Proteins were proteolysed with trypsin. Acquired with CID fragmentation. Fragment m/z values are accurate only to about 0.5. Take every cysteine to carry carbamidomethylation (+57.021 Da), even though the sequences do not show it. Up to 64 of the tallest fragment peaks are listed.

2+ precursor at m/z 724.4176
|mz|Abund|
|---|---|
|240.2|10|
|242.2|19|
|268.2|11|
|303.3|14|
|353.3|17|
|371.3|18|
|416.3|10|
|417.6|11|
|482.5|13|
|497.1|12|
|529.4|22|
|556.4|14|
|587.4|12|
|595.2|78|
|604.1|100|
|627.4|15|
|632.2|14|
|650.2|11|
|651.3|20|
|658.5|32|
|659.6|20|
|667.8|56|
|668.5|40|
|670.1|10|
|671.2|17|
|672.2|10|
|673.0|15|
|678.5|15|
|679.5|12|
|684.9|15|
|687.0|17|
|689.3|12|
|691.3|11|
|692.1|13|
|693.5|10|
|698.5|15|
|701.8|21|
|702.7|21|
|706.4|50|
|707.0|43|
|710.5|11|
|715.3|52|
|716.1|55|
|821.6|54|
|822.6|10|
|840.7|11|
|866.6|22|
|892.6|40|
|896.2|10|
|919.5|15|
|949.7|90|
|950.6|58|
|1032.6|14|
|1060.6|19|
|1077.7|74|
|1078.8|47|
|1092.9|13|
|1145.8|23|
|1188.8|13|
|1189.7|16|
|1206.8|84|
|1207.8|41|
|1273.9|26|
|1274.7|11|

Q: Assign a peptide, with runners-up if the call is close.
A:
1) LKEQGAYEIIKR [99%]

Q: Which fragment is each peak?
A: b2 242.2 | y2 303.3 | b3-H2O 353.3 | b3 371.3 | y3 416.3 | y4 529.4 | b5 556.4 | y10^2 604.1 | b6 627.4 | y5 658.5 | parent-H2O^2 715.3 | y6 821.6 | y6 M+1 822.6 | y7 892.6 | b8 919.5 | y8 949.7 | y8 M+1 950.6 | b9 1032.6 | y9 1077.7 | y9 M+1 1078.8 | b10 1145.8 | y10-H2O 1188.8 | y10-NH3 1189.7 | y10 1206.8 | y10 M+1 1207.8 | b11 1273.9 | b11 M+1 1274.7

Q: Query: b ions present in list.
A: b2, b3, b5, b6, b8, b9, b10 and b11.

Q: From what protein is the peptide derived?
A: Porphobilinogen deaminase (hemC, A6QHK4), residues 292 to 303.

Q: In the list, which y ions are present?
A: y2, y3, y4, y5, y6, y7, y8, y9 and y10.